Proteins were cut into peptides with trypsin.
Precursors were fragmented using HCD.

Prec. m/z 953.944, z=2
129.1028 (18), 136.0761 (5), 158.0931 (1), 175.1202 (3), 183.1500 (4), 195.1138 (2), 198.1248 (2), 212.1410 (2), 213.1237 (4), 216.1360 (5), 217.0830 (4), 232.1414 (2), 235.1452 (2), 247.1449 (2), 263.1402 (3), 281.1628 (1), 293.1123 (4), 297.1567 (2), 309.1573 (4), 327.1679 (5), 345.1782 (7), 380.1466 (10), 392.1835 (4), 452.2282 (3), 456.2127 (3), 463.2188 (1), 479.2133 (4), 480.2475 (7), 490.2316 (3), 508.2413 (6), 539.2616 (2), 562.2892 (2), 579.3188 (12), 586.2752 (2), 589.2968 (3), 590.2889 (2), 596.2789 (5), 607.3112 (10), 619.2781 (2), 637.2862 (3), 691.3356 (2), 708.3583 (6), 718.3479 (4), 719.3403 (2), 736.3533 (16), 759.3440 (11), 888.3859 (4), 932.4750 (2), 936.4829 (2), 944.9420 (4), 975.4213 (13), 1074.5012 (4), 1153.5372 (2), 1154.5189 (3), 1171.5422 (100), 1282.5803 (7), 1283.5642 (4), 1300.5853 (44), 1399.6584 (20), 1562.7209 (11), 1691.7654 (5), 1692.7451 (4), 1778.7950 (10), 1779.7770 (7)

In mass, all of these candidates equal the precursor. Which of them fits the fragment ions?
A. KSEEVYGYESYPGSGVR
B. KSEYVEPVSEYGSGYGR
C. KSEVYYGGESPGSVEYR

It is B, KSEYVEPVSEYGSGYGR.

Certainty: near certain, 99%
Identified fragments:
y1 175.1202
y2 232.1414
y4 452.2282
y5 539.2616
y6 596.2789
y7 759.3440
y8 888.3859
y9 975.4213
y10 1074.5012
y11 1171.5422
y11^2 586.2752
y12 1300.5853
y13 1399.6584
y14 1562.7209
y15 1691.7654
y16 1778.7950
b2 216.1360
b3 345.1782
b4 508.2413
b5 607.3112
b6 736.3533
b8 932.4750
y1-17 158.0931
y9-18^2 479.2133
y11-18 1153.5372
y11-17 1154.5189
y12-18 1282.5803
y12-17 1283.5642
b2-18 198.1248
b3-18 327.1679
b4-18 490.2316
b5-18 589.2968
b5-17 590.2889
b6-18 718.3479
b13-18^2 719.3403
a4 480.2475
a5 579.3188
a6 708.3583
p-18^2 944.9420
internal-SE 217.0830
internal-YV-28 235.1452
internal-YV 263.1402
internal-EY 293.1123
internal-SEY 380.1466
internal-EYV 392.1835
immonium Y 136.0761